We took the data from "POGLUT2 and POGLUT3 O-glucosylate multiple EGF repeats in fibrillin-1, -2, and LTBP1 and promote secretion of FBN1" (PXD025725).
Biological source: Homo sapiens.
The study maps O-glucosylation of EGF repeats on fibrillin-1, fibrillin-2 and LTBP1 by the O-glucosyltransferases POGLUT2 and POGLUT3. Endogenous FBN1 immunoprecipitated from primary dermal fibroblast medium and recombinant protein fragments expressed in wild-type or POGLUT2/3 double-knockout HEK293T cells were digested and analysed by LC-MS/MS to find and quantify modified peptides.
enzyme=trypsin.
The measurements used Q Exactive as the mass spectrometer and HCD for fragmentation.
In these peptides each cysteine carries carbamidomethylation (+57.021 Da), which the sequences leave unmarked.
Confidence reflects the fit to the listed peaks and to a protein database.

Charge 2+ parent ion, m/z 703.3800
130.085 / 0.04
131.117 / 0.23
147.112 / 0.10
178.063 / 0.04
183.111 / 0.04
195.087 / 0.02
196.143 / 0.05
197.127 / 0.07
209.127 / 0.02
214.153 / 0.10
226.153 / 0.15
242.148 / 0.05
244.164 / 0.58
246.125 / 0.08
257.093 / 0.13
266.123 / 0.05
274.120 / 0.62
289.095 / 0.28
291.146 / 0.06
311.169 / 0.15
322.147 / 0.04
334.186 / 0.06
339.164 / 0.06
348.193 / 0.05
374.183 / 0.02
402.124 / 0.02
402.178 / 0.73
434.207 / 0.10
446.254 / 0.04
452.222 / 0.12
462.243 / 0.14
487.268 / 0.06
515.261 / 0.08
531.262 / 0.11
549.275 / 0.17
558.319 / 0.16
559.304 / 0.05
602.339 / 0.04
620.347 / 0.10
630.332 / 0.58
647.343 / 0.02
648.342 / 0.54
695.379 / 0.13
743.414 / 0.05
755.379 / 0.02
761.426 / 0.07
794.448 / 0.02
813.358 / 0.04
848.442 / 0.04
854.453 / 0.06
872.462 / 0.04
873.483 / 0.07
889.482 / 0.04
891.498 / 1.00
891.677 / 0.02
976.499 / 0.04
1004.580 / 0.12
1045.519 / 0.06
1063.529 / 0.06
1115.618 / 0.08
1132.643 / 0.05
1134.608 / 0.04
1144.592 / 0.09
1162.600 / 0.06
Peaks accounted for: y1 = 147.112, y2 = 244.164, y6 = 558.319, y7 = 695.379, y7²⁺ = 348.193, y8 = 794.448, y9 = 891.498, y9²⁺ = 446.254, y10 = 1004.580, y11 = 1132.643, b2 = 274.120, b3 = 402.178, b4 = 515.261, b7 = 848.442, b9 = 976.499, b10 = 1063.529, b11 = 1162.600, b12²⁺ = 630.332, y1-NH3 = 130.085, y2-H2O = 226.153, y9-H2O = 873.483, y11-NH3 = 1115.618, b10-H2O = 1045.519, b11-H2O = 1144.592, a2 = 246.125, a3 = 374.183, a4 = 487.268, a11 = 1134.608, internal HG = 195.087, internal PV = 197.127, internal QI-CO = 214.153, internal QI = 242.148, internal HGA = 266.123, internal CQ = 289.095, internal PVH = 334.186, internal PVHGA = 462.243, internal PVHGAS = 549.275
Interpretation: LCQIPVHGASVPK (near certain, 99%)
Chemical formula: C62H104N18O17S
Precursor error: -6.6 ppm
Share of listed intensity explained: 73%
Backbone bonds with an ion: 10 of 12
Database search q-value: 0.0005
Protein match: Latent-transforming growth factor beta-binding protein 1 (LTBP1, Q14766)
Measured neutral mass: 1404.745 Da
Order not fixed by the main ion series: L1-C2, G8-A9